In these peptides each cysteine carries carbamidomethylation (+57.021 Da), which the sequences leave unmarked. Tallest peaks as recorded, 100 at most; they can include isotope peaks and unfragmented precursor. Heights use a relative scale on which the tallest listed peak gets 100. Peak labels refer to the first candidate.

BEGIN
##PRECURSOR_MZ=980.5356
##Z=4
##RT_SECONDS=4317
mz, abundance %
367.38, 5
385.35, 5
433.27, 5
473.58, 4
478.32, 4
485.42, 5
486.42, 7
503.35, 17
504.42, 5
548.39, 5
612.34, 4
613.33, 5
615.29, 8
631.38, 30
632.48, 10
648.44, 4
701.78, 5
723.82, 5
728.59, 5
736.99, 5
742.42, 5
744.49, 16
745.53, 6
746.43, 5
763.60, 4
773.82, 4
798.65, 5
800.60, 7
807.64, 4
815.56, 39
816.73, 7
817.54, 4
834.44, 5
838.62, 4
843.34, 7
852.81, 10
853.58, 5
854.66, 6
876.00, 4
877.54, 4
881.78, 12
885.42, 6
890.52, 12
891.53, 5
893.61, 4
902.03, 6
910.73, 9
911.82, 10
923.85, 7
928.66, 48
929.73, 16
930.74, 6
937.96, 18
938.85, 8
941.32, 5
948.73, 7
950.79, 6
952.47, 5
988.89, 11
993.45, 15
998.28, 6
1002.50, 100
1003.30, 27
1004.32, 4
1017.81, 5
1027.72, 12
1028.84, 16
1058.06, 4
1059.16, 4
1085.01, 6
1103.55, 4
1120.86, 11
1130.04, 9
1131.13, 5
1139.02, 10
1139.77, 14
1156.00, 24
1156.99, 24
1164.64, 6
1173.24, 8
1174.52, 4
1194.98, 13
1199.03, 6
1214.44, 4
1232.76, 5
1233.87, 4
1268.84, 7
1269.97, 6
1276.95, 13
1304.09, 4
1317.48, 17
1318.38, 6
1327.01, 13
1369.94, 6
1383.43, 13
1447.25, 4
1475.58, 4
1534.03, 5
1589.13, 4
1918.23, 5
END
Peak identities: 503.35 y4 | 631.38 y5 +K | 744.49 y6 +L | 815.56 y7 +A | 928.66 y8 +I | 1027.72 y9 +V | 1268.84 y11 +IQ | 1369.94 y12 +T | 910.73 y16++ | 852.81 b16++ | 937.96 b18++ +GL | 1002.50 b19++ +E | 1130.04 b22++ +PGT | 1139.77 b32+++ | 485.42 y4-H2O | 1120.86 b22-H2O++ | 1317.48 b25-H2O++ | 993.45 b19-H2O++ or b19-NH3++ | 504.42 y4 M+1 | 632.48 y5 M+1 | 816.73 y7 M+1 | 929.73 y8 M+1 | 1269.97 y11 M+1
Call: EVVPRPRPGVTEATITGLEPGTEYTIQVIALKNNQK (confidence 0.99)
Modifications: none
Chemical formula: C173H288N48O55
Share of listed intensity explained: 45%
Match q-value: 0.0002
Precursor neutral mass: 3918.113 Da

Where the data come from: The sample was sourced from Ovis aries. Conditions of this sample: strain: Ile-de-France; material: granulosa cells from preovulatory follicles; fraction: gel band 1. The digest was prepared with trypsin. Measurements were performed with LTQ Orbitrap Velos as the instrument. Low-resolution MS/MS; allow 0.5 m/z on fragment masses.